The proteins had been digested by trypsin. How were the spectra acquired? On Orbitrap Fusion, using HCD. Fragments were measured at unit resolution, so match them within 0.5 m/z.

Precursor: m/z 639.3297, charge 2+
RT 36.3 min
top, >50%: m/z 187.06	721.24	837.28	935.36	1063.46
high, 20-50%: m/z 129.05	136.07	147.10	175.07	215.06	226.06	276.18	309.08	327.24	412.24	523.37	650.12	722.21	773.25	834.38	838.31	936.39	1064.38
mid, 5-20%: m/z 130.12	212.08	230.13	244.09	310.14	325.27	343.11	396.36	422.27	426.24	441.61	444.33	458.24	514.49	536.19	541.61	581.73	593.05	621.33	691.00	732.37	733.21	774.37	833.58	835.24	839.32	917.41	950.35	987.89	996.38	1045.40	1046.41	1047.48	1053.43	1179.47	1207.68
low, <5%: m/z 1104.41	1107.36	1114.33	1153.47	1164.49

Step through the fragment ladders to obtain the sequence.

Neutral precursor mass: 1276.645 Da, from m/z 639.3297 at charge 2+.

For the y series, read from the C-terminus and start from water plus a proton (19.018):
y1 175.07: +156.05 = R
y2 276.18: +101.11 = T
y4 536.19: +260.01 = a gap that fits E + M, or F + L/I, or L/I + M(+15.99), or P + Y (order open)
y5 650.12: +113.93 = N
y6 721.24: +71.12 = A
y7 834.38: +113.14 = L/I
y8 935.36: +100.98 = T
y9 1063.46: +128.10 = K/Q
End of the y ladder to MH+: 214.19 = a gap that fits D + V, or L/I + T (order open)

From the N-terminus, the b series, with one proton (1.007) as its origin:
b2 215.06: +214.05 = a gap that fits D + V, or L/I + T (order open)
b3 343.11: +128.05 = K/Q
b4 444.33: +101.22 = T

Putting the steps together: <214.05>(K/Q)TLAN<260.01>TR. This is not a full sequence. Mass does not tell L from I, so L stands for either.

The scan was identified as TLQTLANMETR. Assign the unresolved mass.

TL weighs 214.132, for the gap of 214.05.
ME weighs 260.083, for the gap of 260.01.
Whole peptide: calculated 1276.645 Da, measured 1276.645.

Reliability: 99%
Peaks accounted for: 187.06 a2 | 721.24 y6 | 935.36 y8 | 1063.46 y9 | 1064.38 y9 isotope | 523.37 y9-H2O^2 | 834.38 y7 | 936.39 y8 isotope | 215.06 b2 | 650.12 y5 | 175.07 y1 | 722.21 y6 isotope | 276.18 y2 | 1046.41 y9-NH3 | 444.33 b4 | 835.24 y7 isotope | 536.19 y4 | 343.11 b3 | 426.24 b4-H2O | 1047.48 y9-NH3 isotope | 917.41 y8-H2O